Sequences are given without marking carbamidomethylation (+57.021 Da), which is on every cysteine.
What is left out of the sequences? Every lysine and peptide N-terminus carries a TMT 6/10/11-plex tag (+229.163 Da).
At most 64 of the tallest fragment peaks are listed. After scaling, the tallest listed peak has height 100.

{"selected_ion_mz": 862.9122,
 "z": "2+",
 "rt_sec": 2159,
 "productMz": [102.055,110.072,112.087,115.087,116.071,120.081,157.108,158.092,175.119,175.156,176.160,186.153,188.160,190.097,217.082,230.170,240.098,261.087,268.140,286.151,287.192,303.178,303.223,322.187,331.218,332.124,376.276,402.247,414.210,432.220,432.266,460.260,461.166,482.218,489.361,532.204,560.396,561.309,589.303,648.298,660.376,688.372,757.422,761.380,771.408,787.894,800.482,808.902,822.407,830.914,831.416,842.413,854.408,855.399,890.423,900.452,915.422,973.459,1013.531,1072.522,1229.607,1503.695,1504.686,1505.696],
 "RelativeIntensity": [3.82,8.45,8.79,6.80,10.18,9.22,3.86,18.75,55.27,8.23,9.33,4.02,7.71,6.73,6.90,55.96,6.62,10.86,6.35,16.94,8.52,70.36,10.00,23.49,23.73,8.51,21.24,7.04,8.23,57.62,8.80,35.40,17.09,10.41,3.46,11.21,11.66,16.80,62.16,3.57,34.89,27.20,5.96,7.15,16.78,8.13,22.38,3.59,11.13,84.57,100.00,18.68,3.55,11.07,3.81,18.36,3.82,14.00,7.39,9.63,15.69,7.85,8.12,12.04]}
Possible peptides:
#1 TEEVM[Oxidation]ELTDEQR	high
PTMs: oxidation on M5
Formula: C67[13C]4H118N17[15N]O29S
Monoisotopic mass: 1723.8137 Da
Mass error: -2.3 ppm
Explained intensity: 70%
Bond coverage: 10 of 11
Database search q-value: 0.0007
Species: Mus musculus
Annotation: 102.055 [immonium E], 112.087 [immonium R-NH3], 157.108 [y1-H2O+], 158.092 [y1-NH3+], 175.119 [y1+], 230.170 [intact tag], 286.151 [y2-NH3+], 303.178 [y2+], 303.223 [a1+], 331.218 [b1+], 414.210 [y3-H2O+], 432.220 [y3+], 432.266 [a2+], 460.260 [b2+], 561.309 [a3+], 589.303 [b3+], 648.298 [y5+], 660.376 [a4+], 688.372 [b4+], 761.380 [y6+], 771.408 [b5-CH4SO+], 830.914 [p-CH4SO++], 831.416 [p-CH4SO++ 13C], 854.408 [p-NH3++], 890.423 [y7+], 900.452 [b6-CH4SO+], 973.459 [y8-CH4SO+], 1013.531 [b7-CH4SO+], 1072.522 [y9-CH4SO+], 1229.607 [b9-CH4SO+]

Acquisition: This one is from Mus musculus. Recorded for this sample: strain: C57BL/6 background; material: tibialis anterior muscle; health: mixed: healthy and Duchenne muscular dystrophy models; multiplexed genotypes: wild type, mdx, mdx52 (3 mice each); fraction: IEF fraction 07. Proteins were proteolysed with trypsin. Data were collected with HCD fragmentation on Q Exactive.